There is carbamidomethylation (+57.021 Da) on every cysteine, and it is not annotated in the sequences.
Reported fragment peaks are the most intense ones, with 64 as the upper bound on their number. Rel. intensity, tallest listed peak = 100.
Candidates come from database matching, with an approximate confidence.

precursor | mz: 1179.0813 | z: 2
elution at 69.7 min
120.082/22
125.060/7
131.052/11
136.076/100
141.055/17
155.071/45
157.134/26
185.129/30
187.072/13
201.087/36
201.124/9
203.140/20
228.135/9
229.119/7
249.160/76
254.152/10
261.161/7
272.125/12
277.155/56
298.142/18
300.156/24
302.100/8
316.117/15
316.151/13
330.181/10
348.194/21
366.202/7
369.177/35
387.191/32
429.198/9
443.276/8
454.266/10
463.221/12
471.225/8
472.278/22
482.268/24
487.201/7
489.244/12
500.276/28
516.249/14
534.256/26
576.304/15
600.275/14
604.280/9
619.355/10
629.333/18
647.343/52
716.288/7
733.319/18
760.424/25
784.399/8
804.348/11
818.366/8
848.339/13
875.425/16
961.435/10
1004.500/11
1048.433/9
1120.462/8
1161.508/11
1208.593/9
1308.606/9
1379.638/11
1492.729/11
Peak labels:
  203.140 y(2) +LA
  366.202 y(3) +Y
  185.129 b(2) +AI
  300.156 b(3) +D
  387.191 b(4) +S
  500.276 b(5) +L
  647.343 b(6) +F
  760.424 b(7) +L
  1004.500 b(9) +DE
  1208.593 b(11) +GF
  1379.638 b(13) +GN
  1492.729 b(14) +L
  348.194 y(3)-H2O
  369.177 b(4)-H2O
  482.268 b(5)-H2O
  629.333 b(6)-H2O
  157.134 a(2)
  472.278 a(5)
  187.072 EG internal
  201.087 AE internal
  201.124 SL internal
  228.135 NL internal
  229.119 ID internal
  249.160 LY-CO internal
  261.161 LF internal
  272.125 AEA internal
  277.155 LY internal
  298.142 IDS-H2O internal
  302.100 DEG internal
  316.117 DAE internal
  316.151 IDS internal
  429.198 LDAE internal
  463.221 DSLF internal
  120.082 imm(F)
  136.076 imm(Y)
Possible sequences:
#1 AIDSLFLDEGFGNLDAEALYLA	0.99
Mods: none; Calculated monoisotopic mass: 2356.1475 Da; Bond coverage: 12 of 21; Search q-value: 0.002; Measured neutral mass: 2356.148 Da; Specificity: one end was not made by the enzyme

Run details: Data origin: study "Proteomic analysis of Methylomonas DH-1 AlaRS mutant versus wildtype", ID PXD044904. The sample was prepared from Methylomonas sp. The study asks why a single-point mutation (L219M) in alanyl-tRNA synthetase raises lactate tolerance in the methanotroph Methylomonas sp. DH-1. Whole-cell proteomes of strains carrying wild-type AlaRS or AlaRS L219M were compared under normal growth and lactate stress. Sample details: strain: DH-1; material: cells; medium: nitrate mineral salts medium with 20% methane. Cleavage enzyme: trypsin. Tandem mass spectra were obtained on Q Exactive Plus by means of HCD fragmentation.